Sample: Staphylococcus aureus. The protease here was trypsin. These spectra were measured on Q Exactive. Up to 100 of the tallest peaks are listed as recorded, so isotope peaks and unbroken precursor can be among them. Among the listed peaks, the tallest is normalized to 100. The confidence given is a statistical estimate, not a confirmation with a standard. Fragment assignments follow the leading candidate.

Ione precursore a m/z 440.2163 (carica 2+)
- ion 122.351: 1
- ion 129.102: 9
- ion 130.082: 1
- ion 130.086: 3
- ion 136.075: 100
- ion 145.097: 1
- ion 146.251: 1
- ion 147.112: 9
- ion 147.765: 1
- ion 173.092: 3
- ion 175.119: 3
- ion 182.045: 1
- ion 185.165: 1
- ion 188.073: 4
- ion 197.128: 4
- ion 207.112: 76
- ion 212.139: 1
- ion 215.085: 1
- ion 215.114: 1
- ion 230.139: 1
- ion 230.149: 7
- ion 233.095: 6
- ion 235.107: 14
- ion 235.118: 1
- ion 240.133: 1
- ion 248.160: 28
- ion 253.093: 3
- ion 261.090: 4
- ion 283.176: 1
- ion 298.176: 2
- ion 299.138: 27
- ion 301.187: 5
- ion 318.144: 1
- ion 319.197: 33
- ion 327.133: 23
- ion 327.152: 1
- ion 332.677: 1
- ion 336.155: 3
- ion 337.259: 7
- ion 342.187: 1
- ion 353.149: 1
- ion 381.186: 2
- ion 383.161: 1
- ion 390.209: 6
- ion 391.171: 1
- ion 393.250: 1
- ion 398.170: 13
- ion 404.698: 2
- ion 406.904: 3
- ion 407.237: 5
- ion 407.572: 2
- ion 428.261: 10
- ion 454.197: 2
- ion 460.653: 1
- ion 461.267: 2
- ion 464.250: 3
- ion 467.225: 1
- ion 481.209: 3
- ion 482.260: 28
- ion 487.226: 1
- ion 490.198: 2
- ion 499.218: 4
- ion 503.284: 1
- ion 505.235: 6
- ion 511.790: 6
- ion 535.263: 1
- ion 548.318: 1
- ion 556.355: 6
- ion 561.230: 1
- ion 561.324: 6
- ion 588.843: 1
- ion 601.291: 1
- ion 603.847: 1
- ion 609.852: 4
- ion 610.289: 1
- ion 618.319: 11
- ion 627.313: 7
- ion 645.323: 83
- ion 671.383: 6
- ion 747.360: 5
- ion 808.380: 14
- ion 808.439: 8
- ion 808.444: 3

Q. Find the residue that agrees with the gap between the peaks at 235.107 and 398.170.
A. Peak-to-peak difference 163.063; matches tyrosine (Y), residue mass 163.063.

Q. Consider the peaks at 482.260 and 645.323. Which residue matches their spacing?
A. Gap: 163.063 | Match: tyrosine (Y) | Residue mass: 163.063

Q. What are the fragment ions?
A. y1 +K at 147.112, y2 +T at 248.160, y3 +A at 319.197, y4 +Y at 482.260, y5 +Y at 645.323, y6 +Y at 808.380, y6(2+) at 404.698, b2 +AY at 235.107, b3 +Y at 398.170, b4 +Y at 561.230, y1-H2O at 129.102, y1-NH3 at 130.086, y2-H2O at 230.149, y3-H2O at 301.187, y4-H2O at 464.250, y5-H2O at 627.313, a2 at 207.112, internal AT-CO at 145.097, internal AT at 173.092, internal YY-CO at 299.138, internal YAT-H2O at 318.144, internal YY at 327.133, internal YAT at 336.155, internal YYY at 490.198, internal YYAT at 499.218, imm(Y) at 136.075

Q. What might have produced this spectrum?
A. AYYYATK
Match confidence: 99%